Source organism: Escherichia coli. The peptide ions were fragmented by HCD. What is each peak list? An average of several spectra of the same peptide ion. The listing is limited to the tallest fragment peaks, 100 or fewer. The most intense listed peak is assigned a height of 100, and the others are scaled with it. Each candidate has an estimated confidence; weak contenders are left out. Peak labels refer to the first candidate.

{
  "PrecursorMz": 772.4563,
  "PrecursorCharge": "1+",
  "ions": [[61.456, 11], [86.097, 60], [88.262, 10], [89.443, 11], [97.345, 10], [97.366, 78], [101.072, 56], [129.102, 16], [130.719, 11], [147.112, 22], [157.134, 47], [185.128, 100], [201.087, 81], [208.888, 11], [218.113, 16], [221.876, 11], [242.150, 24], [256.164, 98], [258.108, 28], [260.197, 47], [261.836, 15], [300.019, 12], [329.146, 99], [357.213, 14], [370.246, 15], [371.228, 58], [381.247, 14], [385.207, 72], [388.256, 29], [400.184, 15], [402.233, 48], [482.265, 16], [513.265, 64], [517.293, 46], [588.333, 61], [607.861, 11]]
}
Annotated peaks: immonium L/I (86.097); immonium Q (101.072); y1-H2O (129.102); y1 (147.112); a2 (157.134); b2 (185.128); internal AE (201.087); internal QL (242.150); b3 (256.164); internal EQ (258.108); y2 (260.197); internal AEQ (329.146); a4 (357.213); y3-H2O (370.246); b4 (385.207); y3 (388.256); b5 (513.265); y4 (517.293); y5 (588.333)
Candidate peptides: {"AIAEQLK": "about even, 60%", "ALAEQLK": "about even, 40%"}